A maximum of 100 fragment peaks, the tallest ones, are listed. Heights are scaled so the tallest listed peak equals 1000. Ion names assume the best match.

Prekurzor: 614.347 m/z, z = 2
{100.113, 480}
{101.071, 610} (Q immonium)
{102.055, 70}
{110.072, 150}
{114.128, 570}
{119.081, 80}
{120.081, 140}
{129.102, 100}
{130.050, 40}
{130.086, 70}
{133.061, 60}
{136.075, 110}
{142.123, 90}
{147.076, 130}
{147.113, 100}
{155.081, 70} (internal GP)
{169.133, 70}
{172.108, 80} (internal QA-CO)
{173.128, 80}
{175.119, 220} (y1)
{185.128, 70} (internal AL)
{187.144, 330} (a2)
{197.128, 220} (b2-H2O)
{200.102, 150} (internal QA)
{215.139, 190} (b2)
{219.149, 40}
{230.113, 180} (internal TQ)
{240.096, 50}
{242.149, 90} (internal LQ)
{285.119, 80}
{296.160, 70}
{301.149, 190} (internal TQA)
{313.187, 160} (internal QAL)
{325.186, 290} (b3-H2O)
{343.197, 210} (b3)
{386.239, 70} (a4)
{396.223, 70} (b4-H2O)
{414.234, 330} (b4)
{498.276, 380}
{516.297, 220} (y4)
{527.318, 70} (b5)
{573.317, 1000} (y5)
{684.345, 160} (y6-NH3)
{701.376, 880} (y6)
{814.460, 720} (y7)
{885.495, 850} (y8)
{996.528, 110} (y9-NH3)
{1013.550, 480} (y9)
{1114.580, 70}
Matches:
* LTQALQGPLMR, high
PTMs: none; Chemical formula: C53H94N16O15S; Calculated monoisotopic mass: 1226.6805 Da; Explained intensity: 73%; Cleavages seen: 7 of 10; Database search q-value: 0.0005; From protein: Malonyl-CoA decarboxylase, mitochondrial (Mlycd, Q99J39); Position in protein: 389-399; Precursor neutral mass: 1226.679 Da; Order taken from the database: L1-T2, P8-M10

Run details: The sample comes from Mus musculus. Enzyme used for proteolysis: trypsin. Instrument for these spectra: Q Exactive.